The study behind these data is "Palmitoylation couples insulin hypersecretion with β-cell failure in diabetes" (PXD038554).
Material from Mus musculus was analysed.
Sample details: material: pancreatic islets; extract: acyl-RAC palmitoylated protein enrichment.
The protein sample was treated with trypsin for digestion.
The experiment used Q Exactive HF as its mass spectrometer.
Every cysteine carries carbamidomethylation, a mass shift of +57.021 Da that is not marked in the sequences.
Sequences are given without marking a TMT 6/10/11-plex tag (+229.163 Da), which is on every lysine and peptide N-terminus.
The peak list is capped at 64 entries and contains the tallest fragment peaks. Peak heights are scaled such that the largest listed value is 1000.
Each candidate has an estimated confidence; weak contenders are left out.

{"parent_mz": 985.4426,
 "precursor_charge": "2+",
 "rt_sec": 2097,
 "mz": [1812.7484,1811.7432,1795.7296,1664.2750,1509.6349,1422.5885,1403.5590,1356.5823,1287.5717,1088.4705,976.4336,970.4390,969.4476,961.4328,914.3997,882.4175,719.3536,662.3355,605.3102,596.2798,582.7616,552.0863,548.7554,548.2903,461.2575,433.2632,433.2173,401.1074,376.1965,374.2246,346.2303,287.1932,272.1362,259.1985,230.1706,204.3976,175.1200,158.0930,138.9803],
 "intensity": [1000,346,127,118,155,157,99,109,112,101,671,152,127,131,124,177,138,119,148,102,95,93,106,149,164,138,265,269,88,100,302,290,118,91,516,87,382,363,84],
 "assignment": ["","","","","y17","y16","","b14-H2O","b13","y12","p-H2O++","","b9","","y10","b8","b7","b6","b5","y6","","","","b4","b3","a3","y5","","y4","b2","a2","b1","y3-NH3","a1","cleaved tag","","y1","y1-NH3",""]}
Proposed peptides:
1. GSSSGGGYSSGSSSYGSGGR, probability 99%
Mods: only the fixed ones | Calculated mass: 1968.8612 Da | Mass error: +4.8 ppm | Matched intensity: 66% | Bonds covered: 15 of 19 | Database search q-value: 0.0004 | Protein match: Keratin, type II cytoskeletal 2 epidermal (KRT2, P35908) | Residues: 525-544 | Species: Homo sapiens | Observed mass: 1968.871 Da | Order not shown by the fragments: G11-S13, S17-G19